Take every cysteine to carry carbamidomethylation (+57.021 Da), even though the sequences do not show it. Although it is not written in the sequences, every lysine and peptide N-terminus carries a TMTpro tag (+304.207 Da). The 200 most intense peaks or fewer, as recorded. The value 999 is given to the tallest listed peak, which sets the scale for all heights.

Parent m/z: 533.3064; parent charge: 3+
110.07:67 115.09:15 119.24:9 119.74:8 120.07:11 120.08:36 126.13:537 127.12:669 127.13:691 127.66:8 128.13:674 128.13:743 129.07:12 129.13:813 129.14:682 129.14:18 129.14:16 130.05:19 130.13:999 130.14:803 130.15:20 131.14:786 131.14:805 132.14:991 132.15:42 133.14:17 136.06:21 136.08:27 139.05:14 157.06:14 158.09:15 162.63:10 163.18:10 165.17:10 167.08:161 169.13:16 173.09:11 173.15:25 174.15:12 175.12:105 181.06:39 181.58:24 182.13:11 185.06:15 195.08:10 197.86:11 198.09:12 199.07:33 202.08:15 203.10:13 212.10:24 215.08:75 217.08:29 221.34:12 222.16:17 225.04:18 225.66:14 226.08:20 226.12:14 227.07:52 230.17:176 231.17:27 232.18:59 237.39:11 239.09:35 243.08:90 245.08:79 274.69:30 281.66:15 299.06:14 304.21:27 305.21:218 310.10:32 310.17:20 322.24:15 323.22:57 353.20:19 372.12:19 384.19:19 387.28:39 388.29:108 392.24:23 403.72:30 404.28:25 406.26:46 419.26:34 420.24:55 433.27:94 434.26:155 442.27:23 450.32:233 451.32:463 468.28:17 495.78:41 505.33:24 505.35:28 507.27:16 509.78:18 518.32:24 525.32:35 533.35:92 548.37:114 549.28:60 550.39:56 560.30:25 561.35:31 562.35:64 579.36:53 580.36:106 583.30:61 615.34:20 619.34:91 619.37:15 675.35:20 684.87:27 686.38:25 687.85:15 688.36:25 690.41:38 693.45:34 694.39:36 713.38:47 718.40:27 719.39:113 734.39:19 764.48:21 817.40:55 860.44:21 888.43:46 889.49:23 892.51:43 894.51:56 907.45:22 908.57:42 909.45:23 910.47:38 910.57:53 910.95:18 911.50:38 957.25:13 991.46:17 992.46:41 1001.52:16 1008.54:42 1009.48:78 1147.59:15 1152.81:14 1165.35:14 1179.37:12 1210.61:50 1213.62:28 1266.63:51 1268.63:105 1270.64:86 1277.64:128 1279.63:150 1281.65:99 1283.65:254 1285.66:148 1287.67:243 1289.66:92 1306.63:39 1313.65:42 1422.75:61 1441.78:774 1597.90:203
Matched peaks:
130.13,reporter
132.14,reporter
129.13,reporter
131.14,reporter
130.14,reporter
131.14,reporter
128.13,reporter
127.13,reporter
129.14,reporter
128.13,reporter
127.12,reporter
126.13,reporter
451.32,y_1
305.21,intact tag
1597.90,precursor
434.26,b_1
580.36,y_2
562.35,y_2-H2O
549.28,b_2
817.40,b_4-NH3
406.26,a_1
888.43,b_5-NH3
132.15,reporter
525.32,y_6++
693.45,y_3
688.36,b_3-NH3
764.48,y_4
130.15,reporter
353.20,b_3++
509.78,b_6++
129.14,reporter
133.14,reporter
129.14,reporter
1001.52,b_6-NH3
1147.59,b_7
Call: EDREALEK
ID confidence: 99%
Mods: only the fixed ones; Backbone bonds with an ion: 7 of 7; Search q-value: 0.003; From protein: Microfibrillar-associated protein 1A (Mfap1a, C0HKD8); Protein positions: 292-299; Taxon: Mus musculus

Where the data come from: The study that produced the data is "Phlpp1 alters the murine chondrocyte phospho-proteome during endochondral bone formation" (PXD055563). Sample from Mus musculus. Sample details: material: chondrocytes; extract: total protein (unenriched); fraction: 02. Digestion of the proteins employed trypsin. Data acquired on Orbitrap Fusion Lumos.